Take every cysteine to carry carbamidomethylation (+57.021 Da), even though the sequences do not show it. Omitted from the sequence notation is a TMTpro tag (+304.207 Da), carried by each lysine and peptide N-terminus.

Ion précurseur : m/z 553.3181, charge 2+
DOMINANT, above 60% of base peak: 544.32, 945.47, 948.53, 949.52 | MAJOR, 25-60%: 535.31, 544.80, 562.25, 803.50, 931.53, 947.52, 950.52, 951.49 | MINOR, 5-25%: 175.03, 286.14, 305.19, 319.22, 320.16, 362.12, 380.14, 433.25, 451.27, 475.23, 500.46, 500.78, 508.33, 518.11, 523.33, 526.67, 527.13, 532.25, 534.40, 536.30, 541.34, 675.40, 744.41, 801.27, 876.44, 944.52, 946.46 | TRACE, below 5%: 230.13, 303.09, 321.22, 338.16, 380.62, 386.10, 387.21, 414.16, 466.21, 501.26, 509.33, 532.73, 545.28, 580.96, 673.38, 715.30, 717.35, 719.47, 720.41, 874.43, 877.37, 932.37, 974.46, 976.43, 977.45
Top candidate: GAELQQR
Conf.: 99%
Modified residues: only the fixed ones | Precursor error: +0.4 ppm | Explained intensity: 22% | Cleavages seen: 6 of 6 | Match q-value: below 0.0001 | Measured neutral mass: 1104.622 Da | Stretches of unproven order: none
What each peak is: y(1) at 175.03, y(2)-17 at 286.14, y(2) at 303.09, b(2) at 433.25, a(3) at 534.40, p-18^2+ at 544.80, b(3) at 562.25, y(5) at 673.38, b(4) at 675.40, y(6) at 744.41, b(5) at 803.50, b(6) at 931.53, b(6) M+1 at 932.37

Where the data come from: The sample derives from Streptomyces formicae. Sample conditions: material: whole-cell biomass; medium: SFM agar; time: 5 days growth. Proteolysis was carried out with trypsin. The fragmentation method was CID, and the measurements were made on Orbitrap Eclipse. Expect fragment mass errors of up to 0.5 m/z.